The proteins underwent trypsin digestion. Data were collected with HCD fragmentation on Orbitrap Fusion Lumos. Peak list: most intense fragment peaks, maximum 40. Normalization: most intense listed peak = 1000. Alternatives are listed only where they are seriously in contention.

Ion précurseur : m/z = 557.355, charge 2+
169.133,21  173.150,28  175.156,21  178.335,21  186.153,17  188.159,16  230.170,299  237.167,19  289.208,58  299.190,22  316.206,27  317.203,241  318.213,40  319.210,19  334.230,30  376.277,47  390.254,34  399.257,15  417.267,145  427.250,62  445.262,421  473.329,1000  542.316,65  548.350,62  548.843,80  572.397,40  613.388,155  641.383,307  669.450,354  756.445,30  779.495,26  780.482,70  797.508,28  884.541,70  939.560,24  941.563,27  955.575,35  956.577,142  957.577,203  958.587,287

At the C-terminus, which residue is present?
K (lysine).

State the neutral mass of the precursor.
1112.695 Da, from (m/z − 1.00728) × 2.

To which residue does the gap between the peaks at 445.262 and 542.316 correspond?
The interval measures 97.054 and matches proline (P), residue mass 97.053.

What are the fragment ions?
376.277 [y1 +K[TMT6plex]] | 473.329 [y2 +P] | 572.397 [y3 +V] | 669.450 [y4 +P] | 445.262 [b3 +[TMT6plex]-GAS] | 542.316 [b4 +P] | 641.383 [b5 +V] | 427.250 [b3-H2O] | 417.267 [a3] | 613.388 [a5] | 548.350 [precursor-H2O++] | 548.843 [precursor-NH3++] | 230.170 [whole tag]

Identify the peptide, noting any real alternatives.
#1 [TMT6plex]-GASPVPK[TMT6plex] - 0.90

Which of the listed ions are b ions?
b3, b4 and b5.

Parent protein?
Adenomatous polyposis coli protein 2 (APC2, O95996), residues 1904 to 1910.